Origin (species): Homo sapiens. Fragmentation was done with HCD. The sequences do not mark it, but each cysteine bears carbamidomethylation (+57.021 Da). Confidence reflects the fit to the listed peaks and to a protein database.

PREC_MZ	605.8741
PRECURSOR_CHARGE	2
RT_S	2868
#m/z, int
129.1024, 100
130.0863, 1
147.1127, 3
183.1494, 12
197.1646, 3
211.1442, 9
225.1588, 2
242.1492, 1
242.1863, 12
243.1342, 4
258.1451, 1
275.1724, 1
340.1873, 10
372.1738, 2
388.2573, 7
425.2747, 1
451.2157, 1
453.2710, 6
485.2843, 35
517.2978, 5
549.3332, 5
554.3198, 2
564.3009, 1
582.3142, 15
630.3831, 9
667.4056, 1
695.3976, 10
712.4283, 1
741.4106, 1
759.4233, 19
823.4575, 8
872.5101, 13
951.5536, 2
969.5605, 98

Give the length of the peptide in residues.
Residues: 10.

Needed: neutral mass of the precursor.
1209.734 Da. Working: subtract the proton mass 1.00728 from the m/z, then multiply by 2.

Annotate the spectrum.
147.1127 (y1); 275.1724 (y2); 388.2573 (y3); 517.2978 (y4); 630.3831 (y5); 759.4233 (y6); 872.5101 (y7); 969.5605 (y8); 485.2843 (y8++); 549.3332 (y9++); 242.1863 (b2); 129.1024 (y1-H2O); 130.0863 (y1-NH3); 258.1451 (y2-NH3); 741.4106 (y6-H2O); 951.5536 (y8-H2O); 225.1588 (b2-NH3); 183.1494 (int(PL-CO)); 211.1442 (int(PL)); 242.1492 (int(LQ)); 243.1342 (int(LE)); 340.1873 (int(PLE)); 372.1738 (int(ELE)); 453.2710 (int(PLEL)); 582.3142 (int(PLELE)); 695.3976 (int(PLELEL))

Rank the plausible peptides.
* LKPLELELQK [0.99]